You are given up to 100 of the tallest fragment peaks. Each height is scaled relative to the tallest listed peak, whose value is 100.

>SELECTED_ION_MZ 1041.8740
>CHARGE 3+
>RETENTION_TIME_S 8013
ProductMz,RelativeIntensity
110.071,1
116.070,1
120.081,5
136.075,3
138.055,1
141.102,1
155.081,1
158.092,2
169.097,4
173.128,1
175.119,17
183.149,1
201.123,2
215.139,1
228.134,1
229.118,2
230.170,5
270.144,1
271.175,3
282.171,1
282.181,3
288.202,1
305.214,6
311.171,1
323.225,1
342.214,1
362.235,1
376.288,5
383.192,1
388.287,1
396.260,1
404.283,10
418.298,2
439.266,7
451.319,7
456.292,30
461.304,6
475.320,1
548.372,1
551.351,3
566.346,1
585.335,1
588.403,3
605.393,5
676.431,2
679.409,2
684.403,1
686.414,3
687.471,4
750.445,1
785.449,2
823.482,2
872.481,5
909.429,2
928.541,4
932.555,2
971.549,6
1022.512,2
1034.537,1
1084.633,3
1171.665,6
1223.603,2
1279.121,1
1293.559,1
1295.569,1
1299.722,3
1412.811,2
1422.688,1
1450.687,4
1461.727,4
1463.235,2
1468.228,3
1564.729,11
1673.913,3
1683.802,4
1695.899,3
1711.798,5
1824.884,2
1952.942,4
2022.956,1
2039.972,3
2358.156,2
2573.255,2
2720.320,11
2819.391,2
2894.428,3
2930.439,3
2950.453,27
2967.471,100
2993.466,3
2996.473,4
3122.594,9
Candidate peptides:
* [TMTpro]-VFQSNANYAENFIQSIVSTVEPALR plus a sodium ion in place of a proton (+21.982 Da), site not determined, 90%
Observed mass: 3122.600 Da
Fragment annotation:
120.081	immonium F
136.075	immonium Y
158.092	y1-NH3
175.119	y1
271.175	y2-NH3
282.181	int(PAL)
288.202	y2
305.214	cleaved tag
342.214	y3-NH3
376.288	a1
404.283	b1
439.266	y4-NH3
456.292	y4
551.351	b2
585.335	y5
679.409	b3
684.403	y6
785.449	y7
872.481	y8
971.549	y9
1084.633	y10
1171.665	y11
1299.722	y12
1412.811	y13
1422.688	a10
1450.687	b10
1564.729	b11
1673.913	y15
1683.802	a12
1711.798	b12
1824.884	b13
1952.942	b14
2022.956	b15-NH3
2039.972	b15
2358.156	y21
2573.255	y23
2720.320	y24
2819.391	b23-NH3

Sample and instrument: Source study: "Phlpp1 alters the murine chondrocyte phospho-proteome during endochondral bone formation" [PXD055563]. Sample origin: Mus musculus. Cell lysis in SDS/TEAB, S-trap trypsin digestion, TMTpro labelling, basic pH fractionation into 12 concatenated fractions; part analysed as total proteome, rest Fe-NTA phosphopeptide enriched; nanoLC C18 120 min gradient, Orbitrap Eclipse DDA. Conditions of this sample: material: chondrocytes; extract: total protein (unenriched); fraction: 08. Enzymatic digestion was performed using trypsin.